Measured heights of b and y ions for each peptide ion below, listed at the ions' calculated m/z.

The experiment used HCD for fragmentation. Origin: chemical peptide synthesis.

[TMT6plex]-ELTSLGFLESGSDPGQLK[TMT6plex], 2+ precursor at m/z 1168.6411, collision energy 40
359.213 500 b1
376.276 420 y1
472.297 270 b2
489.360 220 y2
573.345 320 b3
617.418 60 y3
660.377 350 b4
674.440 70 y4
771.493 999 y5
773.461 130 b5
830.482 330 b6
886.520 30 y6
973.552 20 y7
977.551 200 b7
1030.573 20 y8
1090.635 80 b8
1117.605 50 y9
1219.677 60 b9
1246.648 30 y10
1565.790 40 b13

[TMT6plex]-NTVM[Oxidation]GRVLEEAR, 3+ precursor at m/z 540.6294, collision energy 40
175.119 519 y1
246.156 999 y2
344.213 170 b1
375.199 170 y3
436.751 30 y7 2+
445.261 440 b2
452.747 30 b6 2+
465.262 110 y8 2+
502.281 10 b7 2+
504.241 190 y4
544.329 270 b3
558.823 20 b8 2+
617.325 310 y5
623.345 70 b9 2+
687.866 70 b10 2+
691.365 170 b4
716.394 270 y6
748.386 10 b5

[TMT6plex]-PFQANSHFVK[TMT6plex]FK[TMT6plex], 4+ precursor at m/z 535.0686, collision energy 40
327.223 30 b1
376.276 200 y1
421.937 70 y6 3+
440.805 290 y3 2+
474.291 410 b2
490.339 589 y4 2+
506.264 70 b7 2+
523.344 260 y2
563.873 999 y5 2+
579.798 30 b8 2+
602.350 480 b3
632.403 210 y6 2+
673.387 300 b4
675.919 130 y7 2+
732.940 70 y8 2+
768.459 50 y9 2+
787.430 330 b5
832.488 20 y10 2+
874.462 290 b6
880.602 60 y3
906.022 20 y11 2+
979.670 50 y4
1011.521 20 b7
1126.739 30 y5

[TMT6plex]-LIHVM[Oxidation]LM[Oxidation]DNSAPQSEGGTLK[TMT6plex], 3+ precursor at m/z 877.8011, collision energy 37
297.202 270 b3 2+
343.254 280 b1
346.736 270 b4 2+
376.276 819 y1
420.254 829 b5 2+
456.338 490 b2
476.796 320 b6 2+
489.360 390 y2
550.314 220 b7 2+
573.322 300 y9 2+
590.407 270 y3
593.397 819 b3
607.827 210 b8 2+
608.840 70 y10 2+
647.429 310 y4
664.849 190 b9 2+
692.466 629 b4
704.450 999 y5
708.365 130 b10 2+
709.378 60 y12 2+
743.883 30 b11 2+
833.493 320 y6
839.501 190 b5
920.525 779 y7
952.585 70 b6
1048.584 120 y8
1099.620 30 b7
1145.636 789 y9
1216.673 40 y10
1303.706 30 y11
1486.760 30 b11

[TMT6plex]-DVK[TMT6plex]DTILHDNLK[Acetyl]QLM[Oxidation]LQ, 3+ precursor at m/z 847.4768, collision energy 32
147.076 170 y1
260.160 220 y2
345.197 30 b1
407.196 80 y3
458.779 110 b4 2+
509.303 20 b5 2+
520.280 30 y4
565.845 70 b6 2+
580.803 999 y9 2+
622.387 130 b7 2+
648.339 10 y5
690.916 100 b8 2+
705.874 20 y11 2+
748.430 150 b9 2+
805.451 180 b10 2+
861.993 200 b11 2+
916.550 30 b4
947.046 290 b12 2+
1011.075 270 b13 2+
1017.598 20 b5
1067.617 90 b14 2+
1130.682 20 b6
1141.135 80 b15 2+
1197.677 10 b16 2+
1243.766 30 b7

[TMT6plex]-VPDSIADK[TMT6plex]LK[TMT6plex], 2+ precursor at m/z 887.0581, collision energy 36
329.239 999 b1
376.276 424 y1
489.360 151 y2
541.318 272 b3
616.903 151 y7 2+
628.350 61 b4
642.882 61 b8 2+
699.424 61 b9 2+
722.942 545 y9 2+
846.618 363 y3
927.498 182 b7
1032.682 91 y5
1232.798 333 y7
1284.756 61 b8
1444.878 757 y9

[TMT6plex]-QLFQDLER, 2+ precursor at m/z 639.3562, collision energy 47
175.119 999 y1
304.162 90 y2
358.229 809 b1
417.246 619 y3
471.313 559 b2
532.273 60 y4
618.381 220 b3
660.331 40 y5
746.440 70 b4
807.400 50 y6
861.467 260 b5
920.484 50 y7

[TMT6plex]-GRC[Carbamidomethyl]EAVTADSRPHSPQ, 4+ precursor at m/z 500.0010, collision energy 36
147.076 140 y1
222.150 20 b2 2+
244.129 500 y2
283.140 30 y5 2+
302.165 10 b3 2+
331.161 80 y3
366.687 90 b4 2+
402.205 50 b5 2+
404.707 110 y7 2+
451.739 80 b6 2+
478.244 170 b11 3+
502.263 80 b7 2+
510.595 60 b12 3+
537.782 50 b8 2+
556.281 370 b13 3+
565.273 140 y5
585.292 320 b14 3+
595.295 999 b9 2+
638.811 20 b10 2+
716.862 20 b11 2+
765.388 20 b12 2+